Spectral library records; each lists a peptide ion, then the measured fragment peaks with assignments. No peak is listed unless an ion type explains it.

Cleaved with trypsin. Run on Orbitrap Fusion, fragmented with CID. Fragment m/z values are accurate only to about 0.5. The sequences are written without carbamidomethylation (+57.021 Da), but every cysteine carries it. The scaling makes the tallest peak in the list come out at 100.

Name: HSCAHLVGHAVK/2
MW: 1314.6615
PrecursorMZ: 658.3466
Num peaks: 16
367.1 5 b3-H2O
511.3 8 y5
536.0 30 b10++
576.2 13 b5-NH3 or b11-H2O++
585.6 36 b11++
589.7 9 y11++
610.4 23 y6
649.6 100 prec-H2O++
688.2 5 b6-H2O
706.3 9 b6
723.5 12 y7
724.6 5 y7 iso1
805.5 10 b7
931.6 6 y9
1070.7 5 b10
1091.7 10 y10
Reliability: 0.99

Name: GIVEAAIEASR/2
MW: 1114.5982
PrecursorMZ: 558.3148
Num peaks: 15
262.2 23 y2
333.2 27 y3
399.3 20 b4
462.3 56 y4
470.3 37 b5
473.5 44 y9++
541.3 100 b6
542.3 23 b6 iso1
549.0 59 prec-H2O++
575.4 28 y5
646.4 58 y6
654.4 42 b7
717.5 47 y7
783.5 22 b8
846.4 21 y8
Reliability: 0.99